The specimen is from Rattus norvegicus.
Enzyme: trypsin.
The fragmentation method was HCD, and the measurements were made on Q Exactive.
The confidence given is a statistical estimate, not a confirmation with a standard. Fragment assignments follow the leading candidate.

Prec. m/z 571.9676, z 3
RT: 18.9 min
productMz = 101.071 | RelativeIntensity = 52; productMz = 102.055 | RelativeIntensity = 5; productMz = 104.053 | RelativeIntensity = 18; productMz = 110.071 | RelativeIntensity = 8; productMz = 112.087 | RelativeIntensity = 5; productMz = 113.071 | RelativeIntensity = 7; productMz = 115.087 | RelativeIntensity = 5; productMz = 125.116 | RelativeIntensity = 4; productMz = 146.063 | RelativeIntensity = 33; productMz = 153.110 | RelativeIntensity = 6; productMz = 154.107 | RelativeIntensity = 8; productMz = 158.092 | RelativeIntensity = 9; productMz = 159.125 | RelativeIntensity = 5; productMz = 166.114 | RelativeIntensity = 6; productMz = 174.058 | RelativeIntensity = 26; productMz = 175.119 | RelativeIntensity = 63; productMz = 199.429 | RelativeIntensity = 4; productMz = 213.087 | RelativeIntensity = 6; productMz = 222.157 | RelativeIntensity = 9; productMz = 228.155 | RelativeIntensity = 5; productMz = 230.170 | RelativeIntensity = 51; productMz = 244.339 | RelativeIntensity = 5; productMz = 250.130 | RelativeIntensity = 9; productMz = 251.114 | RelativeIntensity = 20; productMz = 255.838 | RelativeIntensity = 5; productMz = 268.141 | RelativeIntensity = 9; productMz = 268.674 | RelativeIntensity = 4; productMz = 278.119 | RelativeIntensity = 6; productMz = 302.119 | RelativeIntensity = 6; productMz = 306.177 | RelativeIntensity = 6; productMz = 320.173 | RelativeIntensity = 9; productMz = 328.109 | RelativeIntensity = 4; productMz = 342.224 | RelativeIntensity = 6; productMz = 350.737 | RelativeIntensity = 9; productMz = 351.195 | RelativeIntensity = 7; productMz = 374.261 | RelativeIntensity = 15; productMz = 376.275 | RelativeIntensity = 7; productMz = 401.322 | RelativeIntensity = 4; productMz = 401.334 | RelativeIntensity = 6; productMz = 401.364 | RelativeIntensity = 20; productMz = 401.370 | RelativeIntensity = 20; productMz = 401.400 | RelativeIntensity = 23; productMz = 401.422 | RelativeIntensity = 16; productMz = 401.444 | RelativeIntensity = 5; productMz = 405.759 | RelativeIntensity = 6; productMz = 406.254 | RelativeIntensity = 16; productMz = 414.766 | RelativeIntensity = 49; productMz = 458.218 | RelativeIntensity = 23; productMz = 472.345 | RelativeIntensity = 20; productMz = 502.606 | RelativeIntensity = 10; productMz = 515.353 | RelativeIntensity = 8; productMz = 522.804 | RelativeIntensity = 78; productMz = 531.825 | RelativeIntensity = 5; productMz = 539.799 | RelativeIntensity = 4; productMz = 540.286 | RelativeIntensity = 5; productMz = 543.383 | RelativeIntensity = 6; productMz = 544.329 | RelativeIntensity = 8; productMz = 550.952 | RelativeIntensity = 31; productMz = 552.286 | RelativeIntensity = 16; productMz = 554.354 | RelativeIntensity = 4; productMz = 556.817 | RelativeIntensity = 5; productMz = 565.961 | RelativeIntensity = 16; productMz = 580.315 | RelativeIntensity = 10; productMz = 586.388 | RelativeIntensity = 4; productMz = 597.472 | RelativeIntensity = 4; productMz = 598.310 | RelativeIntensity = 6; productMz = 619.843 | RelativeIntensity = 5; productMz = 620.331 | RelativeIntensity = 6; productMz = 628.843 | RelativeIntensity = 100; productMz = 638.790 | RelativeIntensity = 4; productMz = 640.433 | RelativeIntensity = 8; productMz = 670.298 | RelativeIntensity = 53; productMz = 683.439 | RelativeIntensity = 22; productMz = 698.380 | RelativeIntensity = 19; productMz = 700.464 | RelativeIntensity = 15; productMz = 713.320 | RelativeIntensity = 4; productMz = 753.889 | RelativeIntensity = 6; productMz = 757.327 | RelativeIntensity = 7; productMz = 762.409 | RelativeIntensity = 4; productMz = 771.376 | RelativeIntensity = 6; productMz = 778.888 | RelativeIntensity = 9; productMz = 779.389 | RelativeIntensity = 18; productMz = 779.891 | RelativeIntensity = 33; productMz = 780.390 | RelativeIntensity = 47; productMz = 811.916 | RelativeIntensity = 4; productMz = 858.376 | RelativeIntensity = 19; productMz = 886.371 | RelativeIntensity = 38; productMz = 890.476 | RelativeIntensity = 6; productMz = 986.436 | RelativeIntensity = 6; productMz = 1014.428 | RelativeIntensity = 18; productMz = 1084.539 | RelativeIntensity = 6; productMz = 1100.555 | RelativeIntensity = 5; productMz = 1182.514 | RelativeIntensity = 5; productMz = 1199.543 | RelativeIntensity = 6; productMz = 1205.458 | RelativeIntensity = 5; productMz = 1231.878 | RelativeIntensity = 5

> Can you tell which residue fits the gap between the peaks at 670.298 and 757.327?
The residue mass of serine (S) is 87.032, which matches the gap of 87.029.

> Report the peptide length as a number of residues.
The peptide is 12 residues long.

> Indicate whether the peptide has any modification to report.
Yes. Modification entry: acetylation on the N-terminus and a TMT 6/10/11-plex tag on K11.

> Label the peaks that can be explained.
175.12 [y1], 700.46 [y4], 350.74 [y4++], 414.77 [y5++], 522.80 [y7++], 580.32 [y8++], 628.84 [y9++], 174.06 [b1], 302.12 [b2], 458.22 [b3], 670.30 [b5], 757.33 [b6], 886.37 [b7], 1014.43 [b8], 1182.51 [b10], 158.09 [y1-NH3], 515.35 [y2-NH3], 586.39 [y3-NH3], 683.44 [y4-NH3], 342.22 [y4-NH3++], 406.25 [y5-NH3++], 619.84 [y9-H2O++], 620.33 [y9-NH3++], 698.38 [y10-NH3++], 762.41 [y11-NH3++], 146.06 [a1], 858.38 [a7], 986.44 [a8], 565.96 [parent-H2O+++], 213.09 [internal PD], 101.07 [immonium Q], 102.06 [immonium E], 104.05 [immonium M], 112.09 [immonium R-NH3], 230.17 [intact tag]

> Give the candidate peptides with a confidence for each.
[+42.0106]-MQRPDSEQPAK[+229.1629]R
Confidence: very high, 99%

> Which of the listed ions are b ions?
b1, b2, b3, b5, b6, b7, b8 and b10.